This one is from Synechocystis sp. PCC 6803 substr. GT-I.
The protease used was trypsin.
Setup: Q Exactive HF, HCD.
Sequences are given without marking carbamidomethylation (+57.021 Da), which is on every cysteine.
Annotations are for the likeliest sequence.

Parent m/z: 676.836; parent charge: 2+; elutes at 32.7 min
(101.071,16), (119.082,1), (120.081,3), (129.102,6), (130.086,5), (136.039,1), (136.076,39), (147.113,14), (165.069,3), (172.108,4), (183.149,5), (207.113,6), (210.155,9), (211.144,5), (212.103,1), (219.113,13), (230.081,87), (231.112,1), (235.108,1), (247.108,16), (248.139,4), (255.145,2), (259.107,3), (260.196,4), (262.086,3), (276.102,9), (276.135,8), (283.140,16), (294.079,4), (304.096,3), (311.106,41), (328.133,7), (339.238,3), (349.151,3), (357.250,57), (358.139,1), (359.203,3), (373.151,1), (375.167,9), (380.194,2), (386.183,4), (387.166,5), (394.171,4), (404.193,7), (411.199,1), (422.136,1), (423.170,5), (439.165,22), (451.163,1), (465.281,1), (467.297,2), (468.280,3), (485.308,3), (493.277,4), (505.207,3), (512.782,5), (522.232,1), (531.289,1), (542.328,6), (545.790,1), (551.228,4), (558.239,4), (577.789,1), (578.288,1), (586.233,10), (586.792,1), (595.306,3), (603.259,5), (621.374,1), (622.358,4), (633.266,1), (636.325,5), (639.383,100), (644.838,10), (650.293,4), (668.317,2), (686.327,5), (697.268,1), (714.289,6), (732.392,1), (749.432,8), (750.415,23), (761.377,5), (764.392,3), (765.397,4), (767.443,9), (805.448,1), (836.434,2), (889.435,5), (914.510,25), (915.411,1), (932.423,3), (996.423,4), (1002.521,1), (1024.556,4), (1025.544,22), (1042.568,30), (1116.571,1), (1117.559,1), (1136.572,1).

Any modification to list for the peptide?
The answer is yes: oxidation on M2.

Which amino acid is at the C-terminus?
Lysine (K)

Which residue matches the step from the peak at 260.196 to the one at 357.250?
The separation is 97.054, consistent with proline (P) at residue mass 97.053.

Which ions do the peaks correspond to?
immonium Q: 101.071
immonium F: 120.081
y1-H2O: 129.102
y1-NH3: 130.086
immonium Y: 136.076
y1: 147.113
internal-PL-CO: 183.149
internal-PL: 211.144
b2-CH4SO: 247.108
internal-QF-CO: 248.139
y2: 260.196
internal-M(+15.99)Q: 276.102
internal-QF: 276.135
internal-QPG: 283.140
b2: 311.106
y3-H2O: 339.238
y3: 357.250
b3-CH4SO: 375.167
internal-PGQP: 380.194
internal-QFQ: 404.193
internal-QPGQ: 411.199
b3-NH3: 422.136
internal-M(+15.99)QF: 423.170
b3: 439.165
y4-H2O: 467.297
y4-NH3: 468.280
y4: 485.308
internal-PGQPL: 493.277
b4-CH4SO: 522.232
y5: 542.328
internal-M(+15.99)QFQ: 551.228
a4: 558.239
b4: 586.233
y10-NH3^2+: 586.792
y10^2+: 595.306
y6-NH3: 622.358
y6: 639.383
precursor-CH4SO^2+: 644.838
b5-CH4SO: 650.293
precursor-NH3^2+: 668.317
b5-NH3: 697.268
b5: 714.289
y7-NH3: 750.415
y7: 767.443
y8: 914.510
b8-CH4SO: 932.423
b8: 996.423
y9-NH3: 1025.544
y9: 1042.568

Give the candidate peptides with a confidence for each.
1. YM(+15.99)QFQPGQPLK (0.99)